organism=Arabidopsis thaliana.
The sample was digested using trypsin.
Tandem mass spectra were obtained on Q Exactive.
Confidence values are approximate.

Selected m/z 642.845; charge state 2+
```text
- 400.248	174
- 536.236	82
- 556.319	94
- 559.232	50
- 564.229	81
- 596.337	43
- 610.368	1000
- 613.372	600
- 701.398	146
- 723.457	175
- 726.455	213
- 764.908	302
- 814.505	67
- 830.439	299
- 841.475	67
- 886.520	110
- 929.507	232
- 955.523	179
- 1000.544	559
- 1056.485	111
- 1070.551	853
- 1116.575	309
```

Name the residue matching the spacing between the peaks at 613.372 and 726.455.
Subtraction gives 113.083, which matches the residue mass of leucine or isoleucine (L/I) (113.084).

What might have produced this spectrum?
{"TIDNDIPIIDR": "99%"}

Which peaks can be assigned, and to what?
1070.551 y9; 613.372 y5; 726.455 y6; 955.523 y8; 841.475 y7; 559.232 b5; 596.337 y5-NH3